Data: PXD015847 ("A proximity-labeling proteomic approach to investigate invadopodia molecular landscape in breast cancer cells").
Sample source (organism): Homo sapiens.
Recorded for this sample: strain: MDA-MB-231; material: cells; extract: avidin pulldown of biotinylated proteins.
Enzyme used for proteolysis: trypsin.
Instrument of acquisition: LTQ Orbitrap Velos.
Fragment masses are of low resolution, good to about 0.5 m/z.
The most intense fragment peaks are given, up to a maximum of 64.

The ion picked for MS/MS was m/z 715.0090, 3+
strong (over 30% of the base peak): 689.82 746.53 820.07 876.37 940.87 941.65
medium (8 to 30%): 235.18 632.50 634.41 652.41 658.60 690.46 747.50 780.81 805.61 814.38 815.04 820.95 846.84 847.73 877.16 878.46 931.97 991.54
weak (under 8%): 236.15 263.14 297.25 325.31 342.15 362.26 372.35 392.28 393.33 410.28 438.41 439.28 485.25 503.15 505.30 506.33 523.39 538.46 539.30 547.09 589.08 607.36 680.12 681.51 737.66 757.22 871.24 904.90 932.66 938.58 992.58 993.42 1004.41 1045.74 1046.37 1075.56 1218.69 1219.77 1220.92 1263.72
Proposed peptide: YVELFLN[Deamidated]STAGASGGAYEHR, probability 0.90
PTMs: deamidation on N7 | Chemical formula: C95H139N25O32 | Monoisotopic mass: 2142.0018 Da | Error: +1.6 ppm | Matched intensity: 54% | From protein: Heterogeneous nuclear ribonucleoprotein H (HNRNPH1, P31943) | Observed mass: 2142.005 Da | Order taken from the database: Y1-V2, G11-A12, S13-R20
Fragment ions:
| m/z | ion |
|---|---|
| 820.07 | y16++ |
| 746.53 | y15++ |
| 940.87 | y18++ |
| 689.82 | y14++ |
| 876.37 | y8 |
| 632.50 | y13++ |
| 931.97 | y18-H2O++ |
| 652.41 | b5 |
| 634.41 | b12++ or b5-H2O |
| 235.18 | a2 |
| 392.28 | b3 |
| 505.30 | b4 |
| 263.14 | b2 |
| 589.08 | y12++ |
| 1004.41 | y10 |
| 538.46 | y11++ |
| 547.09 | y16+++ |
| 506.33 | b4 M+1 |
| 1075.56 | y11 |
| 393.33 | b3 M+1 |
| 1263.72 | y13 |